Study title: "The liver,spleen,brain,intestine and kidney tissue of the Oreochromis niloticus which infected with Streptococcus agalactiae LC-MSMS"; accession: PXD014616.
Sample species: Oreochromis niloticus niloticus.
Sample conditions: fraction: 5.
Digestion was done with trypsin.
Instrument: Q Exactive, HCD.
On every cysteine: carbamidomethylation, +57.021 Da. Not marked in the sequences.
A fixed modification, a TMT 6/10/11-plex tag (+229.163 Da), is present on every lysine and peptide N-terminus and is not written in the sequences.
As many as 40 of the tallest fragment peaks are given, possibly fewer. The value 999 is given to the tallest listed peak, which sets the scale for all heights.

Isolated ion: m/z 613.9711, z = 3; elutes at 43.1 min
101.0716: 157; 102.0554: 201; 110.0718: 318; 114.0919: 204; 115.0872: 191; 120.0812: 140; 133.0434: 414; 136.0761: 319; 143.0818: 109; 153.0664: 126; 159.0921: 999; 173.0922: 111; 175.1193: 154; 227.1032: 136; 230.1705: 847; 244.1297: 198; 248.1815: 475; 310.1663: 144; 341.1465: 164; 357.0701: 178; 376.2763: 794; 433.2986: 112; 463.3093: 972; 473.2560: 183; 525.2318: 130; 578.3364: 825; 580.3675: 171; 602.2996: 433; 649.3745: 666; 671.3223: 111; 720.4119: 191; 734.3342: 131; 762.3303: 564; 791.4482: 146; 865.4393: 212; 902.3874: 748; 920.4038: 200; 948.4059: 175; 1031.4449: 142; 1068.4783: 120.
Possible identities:
- DQECWTAAAN[Deamidated]SK 99%
Calculated monoisotopic mass: 1838.8875 Da
Backbone bonds with an ion: 10 of 11
From protein: Plasminogen (LOC100702671, A0A669BG25)
Protein positions: 65-76
Measured neutral mass: 1838.891 Da
Residues whose order the peaks leave open: D1-Q2
Assignments: 376.28 y1; 463.31 y2; 578.34 y3; 649.37 y4; 720.41 y5; 791.45 y6; 473.26 b2; 602.30 b3; 762.33 b4; 948.41 b5; 1031.44 b6-H2O; 734.33 a4; 115.09 internal AA-CO; 143.08 internal AA; 173.09 internal TA; 244.13 internal TAA; 101.07 imm(Q); 102.06 imm(E); 133.04 imm(C(cam)); 159.09 imm(W); 230.17 whole tag